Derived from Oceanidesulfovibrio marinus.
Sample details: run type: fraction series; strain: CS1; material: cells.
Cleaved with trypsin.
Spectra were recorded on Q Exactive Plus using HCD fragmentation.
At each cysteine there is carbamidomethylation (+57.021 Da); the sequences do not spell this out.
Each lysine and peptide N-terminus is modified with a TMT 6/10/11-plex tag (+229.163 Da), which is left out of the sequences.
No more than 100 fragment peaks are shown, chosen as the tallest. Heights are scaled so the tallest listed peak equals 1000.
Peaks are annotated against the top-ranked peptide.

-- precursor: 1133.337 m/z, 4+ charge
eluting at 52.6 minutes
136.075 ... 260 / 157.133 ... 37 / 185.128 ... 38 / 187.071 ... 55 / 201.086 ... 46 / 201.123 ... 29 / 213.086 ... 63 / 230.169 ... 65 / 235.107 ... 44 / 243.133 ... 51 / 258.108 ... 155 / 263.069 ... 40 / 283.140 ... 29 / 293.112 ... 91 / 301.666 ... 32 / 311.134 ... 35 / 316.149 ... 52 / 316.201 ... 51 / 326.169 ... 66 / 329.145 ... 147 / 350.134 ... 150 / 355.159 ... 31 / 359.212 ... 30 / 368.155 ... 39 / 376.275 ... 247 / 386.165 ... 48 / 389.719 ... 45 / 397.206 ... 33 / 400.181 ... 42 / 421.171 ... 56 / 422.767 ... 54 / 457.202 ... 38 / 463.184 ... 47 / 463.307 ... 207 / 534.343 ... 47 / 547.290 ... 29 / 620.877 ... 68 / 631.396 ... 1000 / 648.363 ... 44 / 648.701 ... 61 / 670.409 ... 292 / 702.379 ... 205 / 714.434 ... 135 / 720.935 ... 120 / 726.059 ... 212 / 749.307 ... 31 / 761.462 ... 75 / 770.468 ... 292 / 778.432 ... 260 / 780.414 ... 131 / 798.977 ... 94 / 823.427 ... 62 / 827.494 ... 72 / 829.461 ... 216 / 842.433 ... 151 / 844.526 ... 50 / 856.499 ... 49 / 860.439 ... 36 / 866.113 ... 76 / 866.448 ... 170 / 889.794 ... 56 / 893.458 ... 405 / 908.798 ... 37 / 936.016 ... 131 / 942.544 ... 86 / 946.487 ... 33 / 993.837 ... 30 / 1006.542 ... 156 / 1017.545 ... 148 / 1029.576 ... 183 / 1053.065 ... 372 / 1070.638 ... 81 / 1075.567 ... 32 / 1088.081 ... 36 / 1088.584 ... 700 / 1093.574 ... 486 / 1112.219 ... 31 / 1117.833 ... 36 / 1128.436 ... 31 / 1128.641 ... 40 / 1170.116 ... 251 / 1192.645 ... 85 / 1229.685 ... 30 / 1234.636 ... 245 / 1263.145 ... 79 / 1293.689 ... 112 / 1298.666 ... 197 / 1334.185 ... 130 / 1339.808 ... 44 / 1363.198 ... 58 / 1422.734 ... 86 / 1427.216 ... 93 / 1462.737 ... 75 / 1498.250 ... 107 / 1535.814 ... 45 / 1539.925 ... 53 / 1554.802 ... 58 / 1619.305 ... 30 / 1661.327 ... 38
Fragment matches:
mz,ion
376.28,y1
463.31,y2
534.34,y3
631.40,y4
316.20,y4++
778.43,y5
389.72,y5++
893.46,y6
1006.54,y7
1093.57,y8
547.29,y8++
1192.65,y9
1293.69,y10
1422.73,y11
1535.81,y12
359.21,b1
844.53,b3
422.77,b3++
620.88,b6++
1339.81,b7
670.41,b7++
720.94,b8++
1539.93,b9
770.47,b9++
798.98,b10++
827.49,b11++
936.02,b13++
1017.55,b14++
1053.07,b15++
1088.58,b16++
1170.12,b17++
1234.64,b18++
1263.15,b19++
1298.67,b20++
1334.19,b21++
1427.22,b23++
1462.74,b24++
1498.25,b25++
1554.80,b26++
1619.31,b27++
714.43,y5-CH4SO
829.46,y6-CH4SO
942.54,y7-CH4SO
1029.58,y8-CH4SO
1075.57,y8-H2O
1128.64,y9-CH4SO
1229.69,y10-CH4SO
761.46,b9-H2O++
1661.33,b28-NH3++
157.13,internal AL-CO
185.13,internal AL
187.07,internal EG
201.09,internal EA
201.12,internal VT
235.11,internal YA
243.13,internal LE
258.11,internal EGA
263.07,internal DM(+15.99)
293.11,internal YE
316.15,internal SLD
329.15,internal EGAA
350.13,internal YEG
421.17,internal AYEG
463.18,internal SLDM(+15.99)
136.08,immonium Y
230.17,tag ion
Hits:
- EQKPWLVTVGGGCYAAYEGAAGEAALETVSLDM(+15.99)PASK [0.99]
Modified residues: oxidation on M33
Elemental formula: C192[13C]12H320N45[15N]3O63S2
Calculated monoisotopic mass: 4529.3067 Da
Intensity explained: 81%
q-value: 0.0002